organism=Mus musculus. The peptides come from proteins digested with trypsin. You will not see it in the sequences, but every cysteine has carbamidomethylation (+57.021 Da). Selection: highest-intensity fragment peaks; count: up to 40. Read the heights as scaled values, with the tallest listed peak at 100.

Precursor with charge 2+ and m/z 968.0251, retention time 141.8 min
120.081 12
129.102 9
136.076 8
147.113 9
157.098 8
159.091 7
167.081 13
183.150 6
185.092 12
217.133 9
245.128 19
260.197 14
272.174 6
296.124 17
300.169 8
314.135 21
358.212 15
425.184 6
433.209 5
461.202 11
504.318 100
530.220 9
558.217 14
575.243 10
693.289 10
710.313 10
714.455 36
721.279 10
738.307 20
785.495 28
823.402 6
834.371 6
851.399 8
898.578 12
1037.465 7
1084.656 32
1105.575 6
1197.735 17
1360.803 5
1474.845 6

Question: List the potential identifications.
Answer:
* PSEFNYIWIAPIPFLK, 0.99

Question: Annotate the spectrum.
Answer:
ion	m/z
immonium F	120.081
y1-18	129.102
immonium Y	136.076
y1	147.113
a2	157.098
immonium W	159.091
b2-18	167.081
b2	185.092
int(PF-28)	217.133
int(PF)	245.128
y2	260.197
int(IW-28)	272.174
b3-18	296.124
int(IW)	300.169
b3	314.135
int(IPF)	358.212
int(FNY)	425.184
a4	433.209
b4	461.202
y4	504.318
b5-17	558.217
b5	575.243
a6	710.313
y6	714.455
b6-17	721.279
b6	738.307
y7	785.495
a7	823.402
b7-17	834.371
b7	851.399
y8	898.578
b8	1037.465
y9	1084.656
y10	1197.735
y11	1360.803
y12	1474.845

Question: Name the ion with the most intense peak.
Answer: m/z 504.318 is due to y4, that is, the last 4 residues (PFLK), charge 1+.

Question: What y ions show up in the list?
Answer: y1, y2, y4, y6, y7, y8, y9, y10, y11 and y12.

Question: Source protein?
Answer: Aminopeptidase N (Anpep, P97449), residues 577 to 592.